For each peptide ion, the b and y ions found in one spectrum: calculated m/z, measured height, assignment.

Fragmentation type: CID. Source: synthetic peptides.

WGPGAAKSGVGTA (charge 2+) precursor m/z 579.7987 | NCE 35
191.103 [0.95] (y2)
244.108 [2.56] (b2)
248.124 [1.84] (y3)
310.174 [0.15] (y7^2+)
341.161 [2.29] (b3)
347.193 [0.59] (y4)
378.195 [0.25] (b8^2+)
381.211 [0.68] (y9^2+)
398.182 [2.58] (b4)
404.214 [0.69] (y5)
456.240 [1.44] (b10^2+)
458.248 [100.00] (y11^2+)
469.219 [13.67] (b5)
486.759 [7.12] (y12^2+)
491.246 [5.15] (y6)
535.275 [13.71] (b12^2+)
540.257 [11.58] (b6)
619.341 [7.48] (y7)
668.352 [4.45] (b7)
690.378 [21.22] (y8)
755.383 [1.27] (b8)
761.415 [6.08] (y9)
812.405 [1.61] (b9)
818.437 [5.80] (y10)
911.473 [8.15] (b10)
915.489 [8.24] (y11)
968.495 [2.84] (b11)
972.511 [4.85] (y12)
1069.542 [0.13] (b12)

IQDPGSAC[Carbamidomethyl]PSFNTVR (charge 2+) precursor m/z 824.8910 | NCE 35
242.150 [1.61] (b2)
274.187 [0.78] (y2)
357.177 [9.53] (b3)
375.235 [1.88] (y3)
454.230 [0.25] (b4)
489.278 [4.70] (y4)
511.251 [1.17] (b5)
526.253 [0.21] (y9^2+)
569.769 [0.20] (y10^2+)
598.280 [5.04] (y11^2+)
598.283 [5.04] (b6)
636.346 [2.62] (y5)
646.806 [100.00] (y12^2+)
669.320 [16.09] (b7)
704.320 [45.61] (y13^2+)
723.378 [2.01] (y6)
768.349 [4.34] (y14^2+)
820.431 [7.82] (y7)
829.351 [3.59] (b8)
926.404 [0.71] (b9)
980.462 [32.71] (y8)
1013.436 [1.22] (b10)
1051.499 [12.47] (y9)
1138.531 [4.80] (y10)
1160.504 [3.40] (b11)
1195.552 [3.44] (y11)
1274.547 [2.24] (b12)
1292.605 [29.79] (y12)
1375.595 [0.68] (b13)
1407.632 [17.88] (y13)
1474.663 [2.36] (b14)
1535.691 [0.04] (y14)

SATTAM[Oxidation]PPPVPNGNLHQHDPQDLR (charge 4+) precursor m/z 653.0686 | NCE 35
260.124 [0.98] (b3)
266.148 [0.44] (y4^2+)
288.203 [7.20] (y2)
294.147 [0.89] (y7^3+)
361.172 [0.63] (b4)
372.188 [0.59] (y6^2+)
382.520 [0.28] (y9^3+)
403.230 [0.53] (y3)
432.209 [3.61] (b5)
440.717 [1.00] (y7^2+)
458.229 [0.34] (y11^3+)
477.236 [0.44] (y12^3+)
504.746 [0.54] (y8^2+)
515.250 [1.61] (y13^3+)
531.289 [1.13] (y4)
547.601 [72.80] (y14^3+)
573.276 [0.87] (y9^2+)
579.244 [12.16] (b6)
580.624 [2.31] (y15^3+)
612.975 [1.29] (y16^3+)
628.341 [4.10] (y5)
629.818 [1.98] (y10^2+)
645.326 [3.75] (y17^3+)
676.297 [1.15] (b7)
677.677 [100.00] (y18^3+)
686.839 [0.70] (y11^2+)
693.662 [0.58] (b20^3+)
715.350 [2.04] (y12^2+)
726.688 [32.42] (y19^3+)
736.348 [0.81] (b21^3+)
743.368 [0.79] (y6)
750.367 [5.14] (y20^3+)
772.372 [3.65] (y13^2+)
773.350 [2.37] (b8)
774.690 [10.03] (b22^3+)
784.050 [2.74] (y21^3+)
801.391 [1.23] (b16^2+)
812.385 [3.03] (b23^3+)
817.733 [0.81] (y22^3+)
841.412 [1.11] (y23^3+)
865.420 [1.52] (b17^2+)
870.403 [2.47] (b9)
870.432 [2.47] (y15^2+)
880.427 [0.45] (y7)
918.959 [2.55] (y16^2+)
969.471 [8.39] (b10)
991.463 [0.63] (b19^2+)
1008.486 [0.34] (y8)
1066.524 [0.30] (b11)
1089.529 [0.11] (y19^2+)
1145.545 [0.17] (y9)
1161.532 [0.06] (b22^2+)
1175.572 [0.07] (y21^2+)
1180.567 [0.06] (b12)
1237.588 [0.10] (b13)
1351.631 [0.07] (b14)

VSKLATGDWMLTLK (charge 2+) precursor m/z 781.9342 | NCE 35
260.197 [3.25] (y2)
315.203 [7.68] (b3)
329.200 [1.90] (b7^2+)
361.245 [9.44] (y3)
428.287 [30.86] (b4)
453.741 [1.25] (y7^2+)
474.329 [6.83] (y4)
482.252 [2.89] (y8^2+)
499.324 [19.91] (b5)
545.273 [0.95] (b10^2+)
568.294 [0.84] (y10^2+)
600.372 [18.19] (b6)
605.369 [8.79] (y5)
652.339 [0.96] (b12^2+)
657.393 [4.92] (b7)
688.884 [57.67] (y12^2+)
708.881 [8.49] (b13^2+)
732.400 [28.27] (y13^2+)
791.448 [21.58] (y6)
906.475 [11.36] (y7)
958.499 [3.97] (b9)
963.497 [56.93] (y8)
1064.544 [74.46] (y9)
1089.540 [7.15] (b10)
1135.582 [100.00] (y10)
1202.624 [12.93] (b11)
1248.666 [46.44] (y11)
1303.672 [6.45] (b12)
1376.761 [1.45] (y12)
1416.755 [6.19] (b13)
1463.793 [0.20] (y13)

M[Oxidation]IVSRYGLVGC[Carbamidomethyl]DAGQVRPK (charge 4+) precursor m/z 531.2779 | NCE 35
167.117 [0.14] (y4^3+)
200.637 [0.41] (y3^2+)
244.166 [1.34] (y2)
250.171 [0.10] (y4^2+)
252.489 [0.28] (y7^3+)
261.127 [4.29] (b2)
302.168 [0.57] (b5^2+)
314.200 [0.91] (y5^2+)
342.711 [2.08] (y6^2+)
344.175 [1.71] (y9^3+)
360.195 [3.59] (b3)
363.182 [1.40] (y10^3+)
378.230 [10.03] (y7^2+)
383.699 [1.16] (b6^2+)
396.205 [3.38] (y11^3+)
400.267 [2.45] (y3)
412.210 [1.79] (b7^2+)
447.227 [1.06] (b4)
452.907 [1.44] (y13^3+)
468.752 [5.69] (b8^2+)
499.335 [10.22] (y4)
507.261 [4.87] (y14^3+)
515.759 [93.75] (y9^2+)
544.269 [9.16] (y10^2+)
546.797 [0.96] (b10^2+)
559.295 [4.73] (y15^3+)
593.803 [8.33] (y11^2+)
603.328 [2.01] (b5)
621.328 [100.00] (y17^3+)
626.982 [8.95] (b17^3+)
627.394 [8.95] (y5)
650.346 [5.37] (y12^2+)
659.023 [12.71] (y18^3+)
659.333 [12.71] (b18^3+)
678.856 [5.69] (y13^2+)
684.326 [7.01] (b12^2+)
684.415 [7.01] (y6)
719.844 [1.97] (b13^2+)
748.355 [1.81] (b14^2+)
755.452 [1.37] (y7)
760.388 [1.59] (y14^2+)
766.392 [1.29] (b6)
812.385 [0.88] (b15^2+)
823.413 [1.05] (b7)
838.438 [0.72] (y15^2+)
861.919 [0.56] (b16^2+)
870.479 [0.64] (y8)
931.489 [0.08] (y17^2+)
936.497 [2.22] (b8)
1030.510 [0.03] (y9)
1035.566 [0.89] (b9)
1087.531 [0.05] (y10)
1356.705 [0.04] (y13)

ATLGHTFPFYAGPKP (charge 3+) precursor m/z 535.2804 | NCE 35
171.113 [1.53] (y3^2+)
173.092 [3.27] (b2)
235.142 [7.45] (y5^2+)
244.166 [3.91] (y2)
286.176 [1.79] (b3)
291.156 [1.45] (b6^2+)
316.674 [7.91] (y6^2+)
341.218 [8.80] (y3)
343.198 [2.03] (b4)
390.208 [4.21] (y7^2+)
398.240 [26.81] (y4)
413.216 [21.22] (b8^2+)
438.734 [26.59] (y8^2+)
469.277 [100.00] (y5)
480.257 [9.05] (b5)
486.751 [23.96] (b9^2+)
512.269 [21.88] (y9^2+)
568.282 [25.73] (b10^2+)
581.304 [5.32] (b6)
603.801 [18.09] (b11^2+)
631.322 [3.24] (y11^2+)
632.311 [23.50] (b12^2+)
632.340 [23.50] (y6)
659.833 [5.34] (y12^2+)
680.838 [12.01] (b13^2+)
716.375 [28.39] (y13^2+)
728.373 [20.45] (b7)
744.885 [39.53] (b14^2+)
766.898 [4.92] (y14^2+)
779.409 [4.72] (y7)
825.425 [9.36] (b8)
876.461 [5.91] (y8)
972.494 [5.73] (b9)
1135.557 [0.97] (b10)
1206.594 [1.27] (b11)
1263.616 [2.08] (b12)

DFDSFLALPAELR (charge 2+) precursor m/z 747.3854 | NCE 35
263.103 [2.45] (b2)
288.203 [2.56] (y2)
378.130 [2.95] (b3)
385.232 [0.19] (y7^2+)
417.246 [1.51] (y3)
465.162 [3.55] (b4)
488.283 [1.14] (y4)
515.308 [0.29] (y9^2+)
585.336 [100.00] (y5)
612.230 [26.98] (b5)
616.338 [5.72] (y11^2+)
689.872 [3.01] (y12^2+)
698.420 [64.84] (y6)
725.314 [42.68] (b6)
769.457 [68.85] (y7)
796.351 [39.84] (b7)
882.541 [77.78] (y8)
909.435 [63.13] (b8)
1006.488 [1.20] (b9)
1029.609 [7.82] (y9)
1077.525 [0.82] (b10)
1116.641 [4.42] (y10)
1206.568 [2.57] (b11)
1231.668 [2.50] (y11)
1319.652 [2.49] (b12)